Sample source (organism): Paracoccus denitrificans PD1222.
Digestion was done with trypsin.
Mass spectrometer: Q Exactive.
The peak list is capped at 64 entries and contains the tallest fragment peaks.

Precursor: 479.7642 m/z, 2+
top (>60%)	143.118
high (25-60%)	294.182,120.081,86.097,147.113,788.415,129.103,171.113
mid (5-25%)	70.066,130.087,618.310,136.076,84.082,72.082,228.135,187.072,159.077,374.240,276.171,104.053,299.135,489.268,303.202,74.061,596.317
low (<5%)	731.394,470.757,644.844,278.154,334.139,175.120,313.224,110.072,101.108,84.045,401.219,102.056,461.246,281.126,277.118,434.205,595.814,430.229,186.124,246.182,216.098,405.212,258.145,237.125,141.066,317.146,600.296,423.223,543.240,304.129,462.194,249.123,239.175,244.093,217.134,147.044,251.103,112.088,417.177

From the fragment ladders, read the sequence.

With m/z 479.7642 and charge 2+, the precursor has a neutral mass of 957.514 Da.

y ions read from the C-terminal end; the starting point is water plus a proton (19.018):
y1 147.113: +128.095 = K
y2 246.182: +99.069 = V
y3 303.202: +57.020 = G
y4 374.240: +71.038 = A
y5 489.268: +115.028 = D
y6 618.310: +129.042 = E
y7 731.394: +113.084 = L/I
y8 788.415: +57.021 = G
Delta mass, final y ion to intact peptide (MH+): 170.11 = a gap that fits A + V, or G + L/I (order open)

The b series goes from the N-terminus, and its starting value is a proton (1.007):
b2 171.113: +170.106 = a gap that fits A + V, or G + L/I (order open)
b3 228.135: +57.022 = G

Putting the steps together: <170.106>GLEDAGVK. This is not a full sequence. Leu and Ile weigh the same, so both are written L.

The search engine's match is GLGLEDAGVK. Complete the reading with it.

170.106 = GL (calculated 170.106)
Total: 957.513 Da calculated, 957.514 Da from the precursor.

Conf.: near certain, 99%
Matched peaks: imm V at 72.082; imm E-H2O at 84.045; imm K-NH3 at 84.082; imm L/I at 86.097; imm K at 101.108; imm E at 102.056; y1-H2O at 129.103; y1-NH3 at 130.087; a2 at 143.118; y1 at 147.113; int. DA-CO at 159.077; b2 at 171.113; int. DA at 187.072; b3 at 228.135; int. DAG at 244.093; y2 at 246.182; y3 at 303.202; y4 at 374.240; prec-H2O²⁺ at 470.757; y5 at 489.268; y6-H2O at 600.296; y6 at 618.310; y7 at 731.394; y8 at 788.415